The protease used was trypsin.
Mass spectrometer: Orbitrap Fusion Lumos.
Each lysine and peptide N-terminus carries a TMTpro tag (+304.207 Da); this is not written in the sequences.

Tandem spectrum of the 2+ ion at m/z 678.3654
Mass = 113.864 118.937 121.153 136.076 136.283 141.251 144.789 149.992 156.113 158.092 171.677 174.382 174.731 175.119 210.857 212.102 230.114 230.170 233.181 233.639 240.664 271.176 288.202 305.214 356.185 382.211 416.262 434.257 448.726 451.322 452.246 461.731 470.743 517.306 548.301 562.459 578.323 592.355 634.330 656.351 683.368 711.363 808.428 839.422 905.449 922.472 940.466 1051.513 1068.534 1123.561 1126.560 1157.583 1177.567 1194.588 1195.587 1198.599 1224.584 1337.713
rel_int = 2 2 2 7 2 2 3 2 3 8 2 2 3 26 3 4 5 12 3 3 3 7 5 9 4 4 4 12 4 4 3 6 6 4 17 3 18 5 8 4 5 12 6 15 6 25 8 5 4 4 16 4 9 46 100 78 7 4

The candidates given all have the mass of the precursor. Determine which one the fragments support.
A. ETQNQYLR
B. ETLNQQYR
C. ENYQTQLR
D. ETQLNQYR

Selected: C, ENYQTQLR. The counts of b and y ions that match are 6 for A, 3 for B, 12 for C and 3 for D.

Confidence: 99%
Peak identities:
175.119  y1
922.472  y7
548.301  b2
839.422  b4
711.363  b3
434.257  b1
305.214  tag ion
940.466  b5
158.092  y1-17
271.176  y2-17
136.076  immonium Y
905.449  y7-17
808.428  y6
683.368  a3
288.202  y2
517.306  y4
1068.534  b6
416.262  y3